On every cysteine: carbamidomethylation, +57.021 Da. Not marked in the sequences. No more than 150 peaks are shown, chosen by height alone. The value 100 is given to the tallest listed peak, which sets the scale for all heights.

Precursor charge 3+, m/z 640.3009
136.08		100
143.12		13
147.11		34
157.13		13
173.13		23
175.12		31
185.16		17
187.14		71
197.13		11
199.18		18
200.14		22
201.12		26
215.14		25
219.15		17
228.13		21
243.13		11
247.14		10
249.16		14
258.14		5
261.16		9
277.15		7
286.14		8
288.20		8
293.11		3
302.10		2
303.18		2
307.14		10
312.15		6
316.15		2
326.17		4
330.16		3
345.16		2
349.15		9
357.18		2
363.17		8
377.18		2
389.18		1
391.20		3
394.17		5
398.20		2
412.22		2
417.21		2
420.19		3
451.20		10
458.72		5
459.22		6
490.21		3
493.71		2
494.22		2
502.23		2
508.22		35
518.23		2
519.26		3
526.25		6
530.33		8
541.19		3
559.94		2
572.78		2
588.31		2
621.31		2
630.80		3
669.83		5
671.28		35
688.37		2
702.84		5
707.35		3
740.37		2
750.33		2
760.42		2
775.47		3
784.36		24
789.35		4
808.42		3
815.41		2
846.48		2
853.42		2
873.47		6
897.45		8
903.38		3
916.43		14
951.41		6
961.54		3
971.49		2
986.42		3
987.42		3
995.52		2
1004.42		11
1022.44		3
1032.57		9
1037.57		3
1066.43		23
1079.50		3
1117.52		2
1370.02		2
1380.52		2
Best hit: YGQAVADDTTILYGGSCK (0.99)
Explained intensity: 35%
Backbone bonds with an ion: 11 of 17
Stretches of unproven order: Y1-Q3, A6-T10
Fragment matches: [(136.08, "Y immonium"), (147.11, "y1"), (286.14, "int(VAD)"), (302.10, "int(ADD)"), (307.14, "y2"), (349.15, "b3"), (357.18, "int(AVAD)"), (391.20, "int(LYGG)"), (394.17, "y3"), (420.19, "b4"), (451.20, "y4"), (490.21, "y5-18"), (502.23, "b5-17"), (508.22, "y5"), (519.26, "b5"), (671.28, "y6"), (784.36, "y7"), (897.45, "y8"), (903.38, "b9-18"), (1004.42, "b10-18"), (1022.44, "b10"), (1117.52, "b11-18")]

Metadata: Enzymatic digestion was performed using trypsin. MS used: Q Exactive HF.